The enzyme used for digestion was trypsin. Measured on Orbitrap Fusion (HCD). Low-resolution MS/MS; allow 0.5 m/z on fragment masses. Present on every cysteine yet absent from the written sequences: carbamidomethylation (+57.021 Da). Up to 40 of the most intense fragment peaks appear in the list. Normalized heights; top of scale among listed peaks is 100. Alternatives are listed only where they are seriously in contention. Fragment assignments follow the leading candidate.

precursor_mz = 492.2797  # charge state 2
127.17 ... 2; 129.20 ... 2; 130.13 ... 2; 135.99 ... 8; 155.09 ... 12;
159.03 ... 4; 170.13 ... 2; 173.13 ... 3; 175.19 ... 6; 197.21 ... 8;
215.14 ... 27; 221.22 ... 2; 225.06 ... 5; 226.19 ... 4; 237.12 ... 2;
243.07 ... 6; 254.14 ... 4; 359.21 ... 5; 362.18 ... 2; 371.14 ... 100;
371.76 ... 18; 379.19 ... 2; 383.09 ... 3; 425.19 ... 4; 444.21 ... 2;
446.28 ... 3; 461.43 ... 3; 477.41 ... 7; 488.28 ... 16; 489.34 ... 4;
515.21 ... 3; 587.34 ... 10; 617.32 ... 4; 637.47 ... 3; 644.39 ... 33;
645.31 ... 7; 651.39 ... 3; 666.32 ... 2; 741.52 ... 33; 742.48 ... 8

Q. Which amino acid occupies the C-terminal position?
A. Arginine, R.

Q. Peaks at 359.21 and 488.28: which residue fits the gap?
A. A residue mass of 129.04, that of glutamate (E), matches the observed gap of 129.07.

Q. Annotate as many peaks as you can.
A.
175.19	y(1) +R
359.21	y(3) +AL
488.28	y(4) +E
587.34	y(5) +V
644.39	y(6) +G
741.52	y(7) +P
371.14	y(7)++
243.07	b(2) +EL
225.06	b(2)-H2O
379.19	b(4)-H2O
215.14	a(2)
489.34	y(4) iso1
645.31	y(6) iso1
742.48	y(7) iso1

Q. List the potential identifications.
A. {"ELPGVEALR": 0.99}

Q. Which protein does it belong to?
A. Phosphoglycerate kinase (pgk, A9W5A7), residues 389 to 397.

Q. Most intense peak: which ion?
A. What appears at m/z 371.14 is y(7)++, namely the last 7 residues (PGVEALR), charge 2+.

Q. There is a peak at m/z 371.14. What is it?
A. m/z 371.14 is labelled y(7)++, which refers to the last 7 residues (PGVEALR), charge 2+.

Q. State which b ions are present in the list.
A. b2.